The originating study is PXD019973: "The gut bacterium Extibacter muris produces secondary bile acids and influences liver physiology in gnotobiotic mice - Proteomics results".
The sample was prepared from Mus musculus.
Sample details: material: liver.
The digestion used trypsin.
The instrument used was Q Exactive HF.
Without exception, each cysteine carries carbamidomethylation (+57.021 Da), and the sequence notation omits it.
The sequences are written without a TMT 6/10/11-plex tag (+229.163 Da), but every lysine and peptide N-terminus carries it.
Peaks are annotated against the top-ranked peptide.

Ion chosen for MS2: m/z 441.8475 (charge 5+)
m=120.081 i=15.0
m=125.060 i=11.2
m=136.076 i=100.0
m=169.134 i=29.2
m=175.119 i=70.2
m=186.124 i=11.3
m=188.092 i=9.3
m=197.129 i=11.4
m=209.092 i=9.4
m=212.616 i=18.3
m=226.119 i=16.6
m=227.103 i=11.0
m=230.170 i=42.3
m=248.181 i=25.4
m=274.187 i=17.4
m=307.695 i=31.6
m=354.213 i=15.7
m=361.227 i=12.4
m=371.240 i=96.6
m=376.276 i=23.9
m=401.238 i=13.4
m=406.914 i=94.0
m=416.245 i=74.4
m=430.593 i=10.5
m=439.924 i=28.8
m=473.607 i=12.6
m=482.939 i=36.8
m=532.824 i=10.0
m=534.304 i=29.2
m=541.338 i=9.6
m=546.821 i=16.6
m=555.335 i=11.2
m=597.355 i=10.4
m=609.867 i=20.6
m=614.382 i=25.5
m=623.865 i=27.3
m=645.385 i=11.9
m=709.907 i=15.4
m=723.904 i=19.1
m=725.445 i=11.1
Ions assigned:
- 136.08: Y immonium
- 169.13: int. PV-28
- 175.12: y1
- 186.12: y3^2
- 197.13: int. PV
- 209.09: int. EP-18
- 226.12: int. PQ
- 227.10: int. EP
- 230.17: whole tag
- 274.19: y2
- 307.70: b3^2
- 354.21: y3-17
- 371.24: y3
- 416.25: b8^3
- 439.92: b9^3
- 482.94: b10^3
- 534.30: y4
- 546.82: b7-17^2
- 555.34: b7^2
- 597.36: b3-17
- 614.38: b3
- 623.87: b8^2
- 723.90: b10^2
Ranking: {"RLDERPIHAEPQYPVR": "confident, 99%"}
Modified residues: only the fixed ones
Chemical formula: C95[13C]4H158N29[15N]O27
Calculated monoisotopic mass: 2204.2017 Da
Backbone bonds with an ion: 9 of 15
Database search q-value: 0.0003
Source protein: Cadherin-2 (Cdh2, P15116)
Protein positions: 808-823